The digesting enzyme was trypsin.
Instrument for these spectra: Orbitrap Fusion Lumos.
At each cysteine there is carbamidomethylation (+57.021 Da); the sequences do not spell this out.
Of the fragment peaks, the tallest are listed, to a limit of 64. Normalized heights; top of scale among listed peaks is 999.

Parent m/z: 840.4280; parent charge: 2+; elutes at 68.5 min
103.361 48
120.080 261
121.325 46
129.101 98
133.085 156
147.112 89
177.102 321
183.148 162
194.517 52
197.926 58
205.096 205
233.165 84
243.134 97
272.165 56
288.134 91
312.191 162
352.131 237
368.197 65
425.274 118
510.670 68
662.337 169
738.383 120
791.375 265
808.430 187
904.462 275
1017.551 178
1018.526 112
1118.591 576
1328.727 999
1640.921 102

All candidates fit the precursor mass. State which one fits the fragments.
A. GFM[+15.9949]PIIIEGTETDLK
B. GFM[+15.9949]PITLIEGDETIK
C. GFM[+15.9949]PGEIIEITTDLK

B.

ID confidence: 99%
Ions assigned: 120.08: immonium F; 129.10: y1-18; 147.11: y1; 177.10: a2; 205.10: b2; 243.13: IE internal; 288.13: b3-64; 312.19: PIT internal; 352.13: b3; 425.27: PITL internal; 662.34: y6; 738.38: y13^2+; 791.38: y7; 808.43: parent-64^2+; 904.46: y8; 1017.55: y9; 1018.53: b9; 1118.59: y10; 1328.73: y12